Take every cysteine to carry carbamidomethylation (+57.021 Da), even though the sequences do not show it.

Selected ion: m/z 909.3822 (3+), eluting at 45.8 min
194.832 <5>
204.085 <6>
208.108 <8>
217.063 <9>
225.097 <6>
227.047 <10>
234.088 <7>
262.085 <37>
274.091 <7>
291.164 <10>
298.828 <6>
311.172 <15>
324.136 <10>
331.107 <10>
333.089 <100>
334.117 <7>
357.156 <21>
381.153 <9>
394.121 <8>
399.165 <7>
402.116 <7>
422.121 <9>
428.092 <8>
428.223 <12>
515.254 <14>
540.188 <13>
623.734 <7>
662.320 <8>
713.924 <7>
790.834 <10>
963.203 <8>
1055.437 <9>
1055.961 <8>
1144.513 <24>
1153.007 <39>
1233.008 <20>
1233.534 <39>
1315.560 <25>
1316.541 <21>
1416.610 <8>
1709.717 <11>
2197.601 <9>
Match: TCCPVNWVEHQGSCYWFSHSGK
ID confidence: probable, 90%
Modifications: only the fixed ones; Bond coverage: 9 of 21; Taxon: Homo sapiens; Neutral mass: 2725.125 Da
Peak labels: 234.088 [a2], 262.085 [b2], 291.164 [y3], 311.172 [int PVN], 357.156 [int CPV], 394.121 [a3], 428.223 [y4], 515.254 [y5], 662.320 [y6], 790.834 [y13(2+)], 1153.007 [y19(2+)], 1233.008 [y20(2+)], 1315.560 [y11], 1709.717 [y14]

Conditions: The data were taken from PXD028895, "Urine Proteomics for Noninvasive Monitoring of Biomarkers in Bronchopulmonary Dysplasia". Species sampled: Homo sapiens. Sample conditions: material: urine; time: within 72 hours of birth; extract: MStern Blotting tryptic digest. The enzyme used for digestion was trypsin. Spectra from Q Exactive, fragmentation method HCD.